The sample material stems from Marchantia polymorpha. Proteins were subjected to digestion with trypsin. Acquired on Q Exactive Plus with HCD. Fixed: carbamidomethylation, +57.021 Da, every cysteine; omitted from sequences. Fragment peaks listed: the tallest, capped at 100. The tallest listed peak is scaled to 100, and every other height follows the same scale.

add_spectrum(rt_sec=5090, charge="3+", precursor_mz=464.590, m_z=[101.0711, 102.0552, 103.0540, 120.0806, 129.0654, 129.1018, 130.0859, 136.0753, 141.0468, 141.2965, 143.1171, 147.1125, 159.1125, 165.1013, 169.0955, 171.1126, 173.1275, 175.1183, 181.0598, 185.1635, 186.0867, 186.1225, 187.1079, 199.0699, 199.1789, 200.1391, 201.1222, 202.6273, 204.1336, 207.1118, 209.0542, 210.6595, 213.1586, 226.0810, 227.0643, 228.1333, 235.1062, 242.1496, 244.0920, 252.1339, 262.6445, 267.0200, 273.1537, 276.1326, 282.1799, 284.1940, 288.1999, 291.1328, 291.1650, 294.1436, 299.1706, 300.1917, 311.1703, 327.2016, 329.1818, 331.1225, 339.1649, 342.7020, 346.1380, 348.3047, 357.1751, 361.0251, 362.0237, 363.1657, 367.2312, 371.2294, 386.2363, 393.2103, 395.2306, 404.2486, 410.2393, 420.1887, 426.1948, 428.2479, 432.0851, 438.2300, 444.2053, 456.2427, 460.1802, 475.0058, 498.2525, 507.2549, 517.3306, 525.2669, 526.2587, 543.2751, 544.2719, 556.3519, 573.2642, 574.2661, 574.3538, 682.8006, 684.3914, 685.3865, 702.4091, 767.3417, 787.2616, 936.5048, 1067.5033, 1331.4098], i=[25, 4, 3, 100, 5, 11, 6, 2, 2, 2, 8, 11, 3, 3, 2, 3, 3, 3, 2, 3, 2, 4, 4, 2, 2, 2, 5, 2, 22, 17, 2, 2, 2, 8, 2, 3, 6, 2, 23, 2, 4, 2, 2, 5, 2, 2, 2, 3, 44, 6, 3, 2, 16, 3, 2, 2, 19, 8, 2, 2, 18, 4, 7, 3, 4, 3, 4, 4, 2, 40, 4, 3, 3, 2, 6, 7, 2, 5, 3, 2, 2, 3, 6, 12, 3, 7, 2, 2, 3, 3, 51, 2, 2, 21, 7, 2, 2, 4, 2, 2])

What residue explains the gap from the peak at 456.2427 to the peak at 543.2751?
They sit 87.0324 apart, and that matches serine (S) (residue mass 87.0320).

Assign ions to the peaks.
mz,ion
147.1125,y1
204.1336,y2
291.1650,y3
404.2486,y4
202.6273,y4++
517.3306,y5
574.3538,y6
702.4091,y7
936.5048,y9
244.0920,b2
357.1751,b3
456.2427,b4
543.2751,b5
129.1018,y1-H2O
130.0859,y1-NH3
186.1225,y2-H2O
187.1079,y2-NH3
273.1537,y3-H2O
386.2363,y4-H2O
685.3865,y7-NH3
342.7020,y7-H2O++
226.0810,b2-H2O
227.0643,b2-NH3
339.1649,b3-H2O
438.2300,b4-H2O
525.2669,b5-H2O
102.0552,a1
329.1818,a3
428.2479,a4
143.1171,int GI-CO
171.1126,int GI
173.1275,int LS-CO
185.1635,int IV-CO
186.0867,int QG
200.1391,int NI-CO
201.1222,int LS
207.1118,int SF-CO
213.1586,int IV
228.1333,int NI
235.1062,int SF
276.1326,int FQ
282.1799,int IVS-H2O
284.1940,int GIL
299.1706,int QGI
300.1917,int IVS
327.2016,int NIV
363.1657,int SFQ
371.2294,int GILS
420.1887,int SFQG
101.0711,immonium Q
120.0806,immonium F

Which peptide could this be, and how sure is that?
ENIVSFQGILSGK
Est. probability: 0.99